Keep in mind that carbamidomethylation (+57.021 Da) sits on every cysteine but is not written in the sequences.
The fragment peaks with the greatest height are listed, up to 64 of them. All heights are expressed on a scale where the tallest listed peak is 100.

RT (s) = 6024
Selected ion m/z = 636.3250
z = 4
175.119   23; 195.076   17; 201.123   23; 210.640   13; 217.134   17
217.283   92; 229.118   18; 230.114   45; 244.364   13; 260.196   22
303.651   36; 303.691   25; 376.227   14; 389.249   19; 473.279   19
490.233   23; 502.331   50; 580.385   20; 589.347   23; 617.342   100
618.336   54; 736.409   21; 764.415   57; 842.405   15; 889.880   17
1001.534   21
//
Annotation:
175.119 → y(1)
389.249 → y(3)
502.331 → y(4)
764.415 → y(6)
230.114 → b(2)
1001.534 → y(9)-H2O
Possible sequences: {"TQYSFSDDPKLLGAPTGFDITIR": "60%", "another sequence or form": "40%"}
Precursor neutral mass: 2541.271 Da

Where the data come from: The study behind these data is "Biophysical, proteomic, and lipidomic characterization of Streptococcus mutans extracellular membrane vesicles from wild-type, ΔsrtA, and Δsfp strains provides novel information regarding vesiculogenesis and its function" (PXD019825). The origin of the sample is Streptococcus mutans serotype C. Sample conditions: material: cytoplasmic membrane; medium: Terleckyj defined medium; genotype: wild type. Protein digestion was performed with trypsin. Instrument for these spectra: Q Exactive HF.